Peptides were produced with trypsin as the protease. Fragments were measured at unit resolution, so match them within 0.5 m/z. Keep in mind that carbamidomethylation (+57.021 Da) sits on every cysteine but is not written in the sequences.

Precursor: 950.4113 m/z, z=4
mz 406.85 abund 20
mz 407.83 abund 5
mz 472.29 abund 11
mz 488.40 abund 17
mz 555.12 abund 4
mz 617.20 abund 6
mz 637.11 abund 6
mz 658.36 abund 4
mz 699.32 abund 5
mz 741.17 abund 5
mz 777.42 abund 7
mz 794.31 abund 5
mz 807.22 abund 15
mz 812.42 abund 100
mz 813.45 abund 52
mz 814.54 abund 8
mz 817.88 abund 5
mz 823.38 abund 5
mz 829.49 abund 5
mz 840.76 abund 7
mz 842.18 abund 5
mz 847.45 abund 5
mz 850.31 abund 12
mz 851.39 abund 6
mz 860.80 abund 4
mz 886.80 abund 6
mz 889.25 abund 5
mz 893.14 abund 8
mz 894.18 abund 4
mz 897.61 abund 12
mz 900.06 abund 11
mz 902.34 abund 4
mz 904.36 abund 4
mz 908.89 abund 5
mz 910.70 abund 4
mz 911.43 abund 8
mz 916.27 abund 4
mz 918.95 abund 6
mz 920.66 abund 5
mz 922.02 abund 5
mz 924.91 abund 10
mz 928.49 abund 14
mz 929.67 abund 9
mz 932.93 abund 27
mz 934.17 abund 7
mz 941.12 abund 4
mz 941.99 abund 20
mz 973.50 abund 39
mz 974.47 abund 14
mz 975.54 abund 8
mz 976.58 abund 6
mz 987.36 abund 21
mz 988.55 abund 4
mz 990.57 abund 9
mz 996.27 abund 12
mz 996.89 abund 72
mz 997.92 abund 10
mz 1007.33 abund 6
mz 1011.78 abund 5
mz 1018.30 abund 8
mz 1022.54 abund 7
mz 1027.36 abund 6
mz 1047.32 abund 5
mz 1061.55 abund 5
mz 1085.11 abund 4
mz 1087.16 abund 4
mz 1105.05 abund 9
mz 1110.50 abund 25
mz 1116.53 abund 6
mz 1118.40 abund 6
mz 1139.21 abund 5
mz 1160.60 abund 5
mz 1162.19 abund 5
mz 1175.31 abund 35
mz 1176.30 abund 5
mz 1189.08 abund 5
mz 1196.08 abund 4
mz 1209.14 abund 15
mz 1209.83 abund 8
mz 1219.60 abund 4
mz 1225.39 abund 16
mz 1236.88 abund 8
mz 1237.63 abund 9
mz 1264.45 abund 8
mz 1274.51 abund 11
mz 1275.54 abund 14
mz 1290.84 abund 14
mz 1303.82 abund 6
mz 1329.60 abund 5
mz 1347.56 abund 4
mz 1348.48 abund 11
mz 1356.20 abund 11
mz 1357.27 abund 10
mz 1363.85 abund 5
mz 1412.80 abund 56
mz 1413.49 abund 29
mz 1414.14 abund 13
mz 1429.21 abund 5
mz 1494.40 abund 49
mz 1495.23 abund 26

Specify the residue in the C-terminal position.
Arginine, R.

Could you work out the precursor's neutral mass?
3797.616 Da, where the mass equals 4 times (m/z − 1.00728).

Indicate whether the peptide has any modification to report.
No modification to report.

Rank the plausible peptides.
YLPAEEEEEKENEDEKEEVEMDEYPQDPVTR, confident

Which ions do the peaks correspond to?
472.29 [y4+] | 812.42 [y7+] | 406.85 [y7++] | 488.40 [y8++] | 1219.60 [y10+] | 918.95 [y15++] | 1105.05 [y18++] | 1347.56 [b11+] | 1225.39 [b20++] | 1290.84 [b21++] | 1348.48 [b22++] | 1412.80 [b23++] | 1494.40 [b24++] | 996.89 [b24+++] | 1209.14 [b30+++] | 1329.60 [b11-H2O+] | 1175.31 [b29+++ or y29+++] | 813.45 [y7+ isotope]

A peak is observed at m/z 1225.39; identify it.
m/z 1225.39 is due to b20++, that is, the first 20 residues (YLPAEEEEEKENEDEKEEVE), charge 2+.

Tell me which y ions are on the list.
y4, y7, y8, y10, y15 and y18.

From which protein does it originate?
Adipophilin (CGI_10003372, K1PJC1), residues 215 to 245; number of other genes with the same peptide: 6.